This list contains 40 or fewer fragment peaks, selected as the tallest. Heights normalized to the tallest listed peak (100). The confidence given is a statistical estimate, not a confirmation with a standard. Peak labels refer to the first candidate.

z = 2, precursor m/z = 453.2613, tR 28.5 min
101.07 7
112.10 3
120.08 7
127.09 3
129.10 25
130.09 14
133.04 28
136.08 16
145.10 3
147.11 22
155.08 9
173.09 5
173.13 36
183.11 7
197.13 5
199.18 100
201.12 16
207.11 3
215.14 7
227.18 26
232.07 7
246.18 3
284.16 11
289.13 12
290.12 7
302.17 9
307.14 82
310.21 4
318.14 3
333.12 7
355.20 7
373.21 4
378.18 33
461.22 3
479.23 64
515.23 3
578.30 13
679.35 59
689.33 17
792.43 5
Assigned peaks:
129.10	y1-18
130.09	y1-17
133.04	immonium C(cam)
145.10	internal-TA-28
147.11	y1
155.08	internal-TA-18
173.09	internal-TA
173.13	internal-TV-28
183.11	internal-TV-18
197.13	internal-LT-18
199.18	a2
201.12	internal-TV
215.14	internal-LT
227.18	b2
232.07	internal-AC[+57.0215]
284.16	internal-TVT-18
289.13	y2-18
290.12	y2-17
302.17	internal-TVT
307.14	y2
310.21	b3-18
333.12	internal-TAC[+57.0215]
373.21	internal-TVTA
378.18	y3
461.22	y4-18
479.23	y4
578.30	y5
679.35	y6
792.43	y7
Best match: LLTVTAC[+57.0215]K 0.99
Elemental formula: C39H72N10O12S
Bonds covered: 7 of 7
Observed mass: 904.508 Da
Residues the ladder does not order: none

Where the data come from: Cell pellets lysed in SDS/DTT with heating and sonication, FASP digestion with trypsin, desalted; nanoLC on a 50 cm C18 column with a 90 min gradient; Q Exactive data-dependent top-10 HCD. enzyme=trypsin. Source instrument: Q Exactive.